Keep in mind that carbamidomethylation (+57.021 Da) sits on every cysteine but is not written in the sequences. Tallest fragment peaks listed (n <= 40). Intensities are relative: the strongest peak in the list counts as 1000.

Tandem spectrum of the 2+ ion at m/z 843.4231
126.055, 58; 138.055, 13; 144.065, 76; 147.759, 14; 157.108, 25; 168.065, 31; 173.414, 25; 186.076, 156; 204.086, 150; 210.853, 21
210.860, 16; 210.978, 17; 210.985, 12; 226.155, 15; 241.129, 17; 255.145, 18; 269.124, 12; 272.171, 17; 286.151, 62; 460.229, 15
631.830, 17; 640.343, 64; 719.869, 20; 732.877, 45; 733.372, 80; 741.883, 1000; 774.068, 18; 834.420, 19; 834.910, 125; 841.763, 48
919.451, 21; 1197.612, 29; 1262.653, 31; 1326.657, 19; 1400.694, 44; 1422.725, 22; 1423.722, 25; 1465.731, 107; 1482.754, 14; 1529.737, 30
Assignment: REPT[HexNAc]YFLT[HexNAc]PR
Probability correct: 35%
Lower-ranked matches: other (confidence 65%)
Observed mass: 1684.832 Da
Peak annotations:
126.055, 58 "unknown"; 138.055, 13 "unknown"; 144.065, 76 "unknown"; 147.759, 14 "unknown"; 157.108, 25 "y1-H2O"; 168.065, 31 "unknown"; 173.414, 25 "unknown"; 186.076, 156 "unknown"; 204.086, 150 "unknown"; 210.853, 21 "unknown"
210.860, 16 "unknown"; 210.978, 17 "unknown"; 210.985, 12 "unknown"; 226.155, 15 "unknown"; 241.129, 17 "unknown"; 255.145, 18 "y2-NH3"; 269.124, 12 "b2-NH3"; 272.171, 17 "y2"; 286.151, 62 "b2"; 460.229, 15 "unknown"
631.830, 17 "unknown"; 640.343, 64 "unknown"; 719.869, 20 "unknown"; 732.877, 45 "unknown"; 733.372, 80 "unknown"; 741.883, 1000 "unknown"; 774.068, 18 "unknown"; 834.420, 19 "prec-H2O^2"; 834.910, 125 "prec-NH3^2"; 841.763, 48 "unknown"
919.451, 21 "unknown"; 1197.612, 29 "unknown"; 1262.653, 31 "unknown"; 1326.657, 19 "unknown"; 1400.694, 44 "y8"; 1422.725, 22 "unknown"; 1423.722, 25 "unknown"; 1465.731, 107 "unknown"; 1482.754, 14 "unknown"; 1529.737, 30 "y9"

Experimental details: Organism(s): Homo sapiens. Sample details: strain: OVCAR-3; material: total cell lysate; genotype: COSMC knockout (SimpleCell); medium: RPMI 1640 with 10% fetal calf serum; health: ovarian cancer; extract: VVA lectin weak affinity chromatography Tn-glycopeptide enrichment. The peptides come from proteins digested with trypsin. Mass spectrometer Orbitrap Fusion, fragmentation HCD.